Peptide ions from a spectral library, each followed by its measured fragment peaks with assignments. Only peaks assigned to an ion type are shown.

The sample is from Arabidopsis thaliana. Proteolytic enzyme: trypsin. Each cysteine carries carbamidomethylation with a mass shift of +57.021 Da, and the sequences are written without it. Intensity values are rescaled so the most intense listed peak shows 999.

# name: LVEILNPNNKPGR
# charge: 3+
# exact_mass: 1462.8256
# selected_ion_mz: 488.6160
n m/z intensità assegnazione
1 175.118 220 y1
2 185.164 999 a2
3 199.180 370 internal-IL-CO
4 201.123 100 internal-VE-CO
5 212.103 61 internal-NP
6 213.159 414 b2
7 215.139 336 internal-EI-CO
8 225.123 47 internal-EI-H2O
9 227.175 241 internal-IL
10 228.134 107 internal-LN
11 229.118 116 internal-VE
12 243.134 211 internal-EI
13 329.193 297 y3
14 338.208 59 internal-EIL-H2O
15 342.202 156 b3
16 356.217 61 internal-EIL
17 383.204 62 y7-NH3 2+
18 391.716 562 y7 2+
19 448.738 258 y8 2+
20 454.243 64 internal-PNNK
21 457.290 59 y4
22 505.279 253 y9 2+
23 561.821 177 y10 2+
24 571.328 97 y5
25 617.341 198 y11-H2O 2+
26 626.343 736 y11 2+
27 675.875 120 y12 2+
28 676.376 136 y12 2+ M+1
29 685.374 78 y6
30 765.405 64 y7-NH3
31 782.424 958 y7
32 879.442 84 y8-NH3
33 896.467 336 y8
34 992.516 44 y9-NH3
35 1009.547 194 y9
END
P(correct): 99%

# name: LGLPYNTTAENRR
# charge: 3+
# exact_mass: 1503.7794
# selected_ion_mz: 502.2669
n m/z intensità assegnazione
1 171.112 48 b2
2 175.118 64 y1
3 216.098 13 internal-NT
4 233.128 63 internal-PY-CO
5 261.122 27 internal-PY
6 284.196 17 b3
7 375.165 32 internal-PYN
8 407.870 206 y10 3+
9 445.262 15 y3
10 445.564 14 y11 3+
11 481.243 85 y8 2+
12 496.595 13 precursor-NH3 3+
13 554.262 13 y9-NH3 2+
14 562.774 148 y9 2+
15 602.297 27 y10-H2O 2+
16 602.789 65 y10-NH3 2+
17 611.300 999 y10 2+
18 667.842 78 y11 2+
19 696.353 279 y12 2+
20 830.410 13 y7-NH3
21 944.456 31 y8-NH3
END
P(correct): 99%

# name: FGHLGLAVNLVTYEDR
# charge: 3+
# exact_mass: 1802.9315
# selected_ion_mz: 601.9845
n m/z intensità assegnazione
1 173.127 40 internal-VT-CO
2 175.118 152 y1
3 183.112 23 internal-VT-H2O
4 200.138 98 internal-NL-CO
5 201.122 39 internal-VT
6 214.117 35 internal-VN
7 228.133 70 internal-NL
8 290.145 97 y2
9 327.203 33 internal-VNL
10 342.154 89 b3
11 398.228 26 b8 2+
12 419.186 88 y3
13 511.792 62 b10 2+
14 582.251 233 y4
15 597.347 34 a6
16 625.346 103 b6
17 665.290 25 y5-H2O
18 683.298 999 y5
19 696.382 272 b7
20 782.367 478 y6
21 795.450 193 b8
22 881.494 24 a9
23 895.448 107 y7
24 909.492 364 b9
25 1009.492 86 y8
26 1022.574 168 b10
END
P(correct): 99%

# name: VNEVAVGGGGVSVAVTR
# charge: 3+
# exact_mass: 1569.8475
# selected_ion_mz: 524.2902
n m/z intensità assegnazione
1 157.096 20 internal-VG
2 159.112 113 internal-VS-CO
3 171.112 42 internal-VA
4 173.127 36 internal-VT-CO
5 175.118 66 y1
6 187.106 103 internal-VS
7 197.091 27 b2-NH3
8 201.123 29 internal-VT
9 214.117 107 b2
10 229.093 55 internal-GGGG
11 244.092 58 internal-NE
12 258.146 22 internal-SVA
13 259.141 41 y2-NH3
14 273.172 20 y5 2+
15 276.165 71 y2
16 316.689 26 y6 2+
17 325.152 21 b3-H2O
18 326.135 22 b3-NH3
19 343.160 174 b3
20 375.233 153 y3
21 414.196 99 internal-NEVA
22 442.230 56 b4
23 446.270 653 y4
24 485.270 19 a5
25 496.244 60 b5-NH3
26 513.265 179 b5
27 545.339 212 y5
28 595.311 53 b6-NH3
29 612.336 104 b6
30 632.371 999 y6
31 669.350 20 b7
32 726.379 23 b8
33 731.440 70 y7
34 788.464 33 y8
35 822.403 28 b10-H2O
36 823.396 33 b10-NH3
37 840.417 131 b10
38 845.488 33 y9
39 902.499 23 y10
40 939.481 37 b11
41 941.520 23 y11-H2O
42 959.527 131 y11
43 1008.493 30 b12-H2O
END
P(correct): 99%